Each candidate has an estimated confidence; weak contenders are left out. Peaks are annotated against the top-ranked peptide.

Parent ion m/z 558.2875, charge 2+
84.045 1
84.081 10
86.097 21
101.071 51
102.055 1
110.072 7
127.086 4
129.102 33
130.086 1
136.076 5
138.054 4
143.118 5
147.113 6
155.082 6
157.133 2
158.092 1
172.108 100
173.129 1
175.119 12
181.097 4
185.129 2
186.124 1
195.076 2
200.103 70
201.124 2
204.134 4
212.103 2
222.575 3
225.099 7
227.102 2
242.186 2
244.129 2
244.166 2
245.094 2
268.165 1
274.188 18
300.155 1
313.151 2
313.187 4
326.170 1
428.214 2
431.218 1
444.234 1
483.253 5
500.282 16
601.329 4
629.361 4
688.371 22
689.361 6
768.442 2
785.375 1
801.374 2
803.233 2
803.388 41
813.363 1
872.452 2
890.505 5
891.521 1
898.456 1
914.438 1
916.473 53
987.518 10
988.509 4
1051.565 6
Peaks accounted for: {"84.045": "imm. E-H2O", "86.097": "imm. L/I", "101.071": "a1+", "102.055": "imm. E", "157.133": "internal-AL-CO", "158.092": "y1-NH3+", "172.108": "a2+", "175.119": "y1+", "185.129": "internal-AL", "200.103": "b2+", "227.102": "internal-PE", "274.188": "y2+", "300.155": "internal-ALD", "313.187": "b3+", "326.170": "internal-PEV", "428.214": "b4+", "483.253": "y4-NH3+", "500.282": "y4+", "601.329": "y5+", "785.375": "y7-H2O+", "803.388": "y7+", "898.456": "y8-H2O+", "916.473": "y8+", "987.518": "y9+"}
Top candidate: [Carbamidomethyl]-AALDSTPEVR (85%); alternatively none of these (15%)
Molecular formula: C46H78N14O18; Theoretical neutral mass: 1114.5619 Da; Error: -1.3 ppm

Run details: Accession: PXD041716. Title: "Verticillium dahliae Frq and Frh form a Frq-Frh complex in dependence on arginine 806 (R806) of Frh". Origin (species): Verticillium dahliae JR2. Conditions of this sample: strain: JR2; material: mycelium; medium: simulated xylem medium; time: 2 days; extract: GFP pull-down eluate. Proteolytic enzyme: trypsin. Mass spectrometer: Q Exactive HF. Fragment peaks have been charge-reduced to 1+ wherever their charge could be determined.